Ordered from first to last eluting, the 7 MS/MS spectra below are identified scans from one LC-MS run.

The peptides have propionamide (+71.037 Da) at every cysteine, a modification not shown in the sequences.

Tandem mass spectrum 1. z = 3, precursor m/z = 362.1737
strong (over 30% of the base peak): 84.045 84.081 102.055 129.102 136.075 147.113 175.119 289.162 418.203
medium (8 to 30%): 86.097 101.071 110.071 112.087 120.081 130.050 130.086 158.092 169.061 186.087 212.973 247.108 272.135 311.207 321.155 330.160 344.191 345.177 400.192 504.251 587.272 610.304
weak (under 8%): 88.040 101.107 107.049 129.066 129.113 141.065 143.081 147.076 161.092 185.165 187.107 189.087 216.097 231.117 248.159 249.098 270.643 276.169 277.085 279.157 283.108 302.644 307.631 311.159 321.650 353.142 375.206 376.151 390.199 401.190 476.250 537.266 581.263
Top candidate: KVM(ox)EYENR
P(correct): 99%
Annotation: imm(Y) at 136.075; imm(K-NH3) at 84.081; y3 at 418.203; imm(E) at 102.055; y2 at 289.162; imm(E-H2O) at 84.045; y1 at 175.119; y3-H2O at 400.192; b4 at 504.251; y1-NH3 at 158.092; y2-NH3 at 272.135; b3-CH4SO at 311.207; imm(R-NH3) at 112.087; b3 at 375.206; a1 at 101.107; int VM(ox)E at 376.151; imm(R) at 129.113; y4 at 581.263; a4 at 476.250

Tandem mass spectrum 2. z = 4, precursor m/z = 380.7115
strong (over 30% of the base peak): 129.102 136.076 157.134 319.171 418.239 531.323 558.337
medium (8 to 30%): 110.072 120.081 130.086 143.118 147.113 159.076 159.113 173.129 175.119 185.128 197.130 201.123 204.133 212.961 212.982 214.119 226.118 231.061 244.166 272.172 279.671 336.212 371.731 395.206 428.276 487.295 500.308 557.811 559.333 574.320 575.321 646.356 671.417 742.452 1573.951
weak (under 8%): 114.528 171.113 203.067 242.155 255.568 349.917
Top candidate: YNKDGSIAIASKPR
P(correct): 99%
Annotation: imm(Y) at 136.076; y5 at 558.337; y4 at 487.295; y1 at 175.119; y7++ at 371.731; y5++ at 279.671; y6++ at 336.212; y2 at 272.172; y8++ at 428.276; y6 at 671.417; y7 at 742.452; y11++ at 557.811; y10++ at 500.308

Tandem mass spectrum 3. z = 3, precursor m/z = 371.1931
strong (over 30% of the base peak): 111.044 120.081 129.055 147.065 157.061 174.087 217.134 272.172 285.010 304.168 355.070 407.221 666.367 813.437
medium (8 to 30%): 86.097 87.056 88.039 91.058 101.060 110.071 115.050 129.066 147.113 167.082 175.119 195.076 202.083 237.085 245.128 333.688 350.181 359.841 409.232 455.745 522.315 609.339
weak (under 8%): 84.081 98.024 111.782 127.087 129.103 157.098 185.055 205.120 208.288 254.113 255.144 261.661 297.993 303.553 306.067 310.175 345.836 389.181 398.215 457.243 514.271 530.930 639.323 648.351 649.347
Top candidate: NSPFGSIHPR
P(correct): 99%
Annotation: y6 at 666.367; y2 at 272.172; y8+++ at 304.168; a2 at 174.087; int PF-CO at 217.134; y7++ at 407.221; imm(F) at 120.081; y7 at 813.437; a1 at 87.056; y6++ at 333.688; imm(H) at 110.071; y3 at 409.232; b2 at 202.083; y8++ at 455.745; imm(L/I) at 86.097; int PF at 245.128; y5 at 609.339; y1 at 175.119; y4 at 522.315; y4++ at 261.661; y3++ at 205.120; int SPFG at 389.181; y6-NH3 at 649.347; y7-H2O++ at 398.215; int PFGSIH at 639.323; y2-NH3 at 255.144; y6-H2O at 648.351; b2-NH3 at 185.055

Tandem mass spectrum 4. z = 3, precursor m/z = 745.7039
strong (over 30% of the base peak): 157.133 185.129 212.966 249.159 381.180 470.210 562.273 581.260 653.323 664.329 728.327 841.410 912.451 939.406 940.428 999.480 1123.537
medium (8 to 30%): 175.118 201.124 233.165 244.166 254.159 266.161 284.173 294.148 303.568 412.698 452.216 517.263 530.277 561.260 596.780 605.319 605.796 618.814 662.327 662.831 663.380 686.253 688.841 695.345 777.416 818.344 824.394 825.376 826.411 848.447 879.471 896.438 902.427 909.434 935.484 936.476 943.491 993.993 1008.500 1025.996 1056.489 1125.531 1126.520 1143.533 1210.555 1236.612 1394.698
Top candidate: LAPRPQSEEDLSALFEASM(ox)K
P(correct): 99%
Annotation: y6 at 728.327; b10 at 1123.537; y7 at 841.410; y6-CH4SO at 664.329; y9 at 999.480; y5 at 581.260; a2 at 157.133; b10++ at 562.273; b2 at 185.129; y8 at 912.451; y3 at 381.180; b12-H2O++ at 653.323; y4 at 452.216; y9-CH4SO at 935.484; y18++ at 1025.996; y8-CH4SO at 848.447; y5-CH4SO at 517.263; b12++ isotope at 662.831; b13 at 1394.698; int PR at 254.159; b9 at 1008.500; b12++ at 662.327; y11-NH3 at 1210.555; y7-CH4SO at 777.416; b13-H2O++ at 688.841; y7-NH3++ at 412.698; b11 at 1236.612; y18-CH4SO++ at 993.993; b11++ at 618.814; b8 at 879.471; y2 at 294.148; int PRPQSE at 695.345; int LS at 201.124

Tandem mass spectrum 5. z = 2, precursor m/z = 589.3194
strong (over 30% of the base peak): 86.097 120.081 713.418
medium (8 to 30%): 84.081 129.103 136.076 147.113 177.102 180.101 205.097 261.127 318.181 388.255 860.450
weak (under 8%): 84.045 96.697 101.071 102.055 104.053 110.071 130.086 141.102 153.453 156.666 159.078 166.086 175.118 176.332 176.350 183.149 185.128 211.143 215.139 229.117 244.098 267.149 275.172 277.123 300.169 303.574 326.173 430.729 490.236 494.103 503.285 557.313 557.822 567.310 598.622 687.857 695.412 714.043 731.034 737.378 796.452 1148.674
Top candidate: GFIM(ox)PLDLGAK
P(correct): 99%
Annotation: imm(L/I) at 86.097; y7 at 713.418; imm(F) at 120.081; b3 at 318.181; b2 at 205.097; a2 at 177.102; y1-H2O at 129.103; y1 at 147.113; int IM(ox) at 261.127; y8 at 860.450; y4 at 388.255; imm(K-NH3) at 84.081; y3 at 275.172; y8++ at 430.729; int PLD at 326.173; y5 at 503.285; y8-CH4SO at 796.452; imm(M) at 104.053; b3-H2O at 300.169; int PLDLGA at 567.310; y1-NH3 at 130.086; int PL at 211.143; int PL-CO at 183.149; y7-H2O at 695.412; int LD at 229.117

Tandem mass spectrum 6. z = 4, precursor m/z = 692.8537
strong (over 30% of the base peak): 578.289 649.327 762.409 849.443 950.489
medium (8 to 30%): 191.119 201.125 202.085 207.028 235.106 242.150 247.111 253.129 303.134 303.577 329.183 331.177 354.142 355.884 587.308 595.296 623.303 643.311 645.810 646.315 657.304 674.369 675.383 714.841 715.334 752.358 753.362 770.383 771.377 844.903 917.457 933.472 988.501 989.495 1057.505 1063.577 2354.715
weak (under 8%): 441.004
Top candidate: FAAEHTIFASNTSSLQITSLANSTTR
P(correct): 90%
Annotation: y6 at 649.327; y9 at 950.489; y8 at 849.443; y5 at 578.289; y7 at 762.409; y10 at 1063.577; b8 at 917.457; b7 at 770.383; b9 at 988.501; int LQ at 242.150; int SL at 201.125; b10-H2O at 1057.505; int SLQ at 329.183; a2 at 191.119; b12++ isotope at 646.315; y11-H2O++ at 587.308; y9-NH3 at 933.472; b16-NH3++ at 844.903; b6 at 657.304; int SN at 202.085; b12++ at 645.810

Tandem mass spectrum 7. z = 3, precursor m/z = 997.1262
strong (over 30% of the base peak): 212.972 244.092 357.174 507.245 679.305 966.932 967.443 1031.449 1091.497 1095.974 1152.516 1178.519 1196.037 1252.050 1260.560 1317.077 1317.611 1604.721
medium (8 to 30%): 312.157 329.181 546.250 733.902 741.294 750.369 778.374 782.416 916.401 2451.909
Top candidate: GADLLESLEEGRDPAGNSSPSEVGDSWSK
P(correct): 90%
Annotation: y24++ at 1260.560; y23++ at 1196.037; y21++ at 1095.974; y10 at 1091.497; y11 at 1178.519; b3 at 244.092; y20++ at 1031.449; y6 at 679.305; b4 at 357.174; y19++ at 966.932; y24-NH3++ at 1252.050; y4 at 507.245; y22++ at 1152.516; y25++ at 1317.077; y16 at 1604.721; a4 at 329.181; y10++ at 546.250; y7 at 778.374

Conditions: The material is from Bos taurus. Recorded for this sample: strain: German Holstein; material: kidney cortex and medulla; medium: total mixed ration, 15% crude protein. Digestion enzyme: trypsin. The peptides were measured on Q Exactive HF.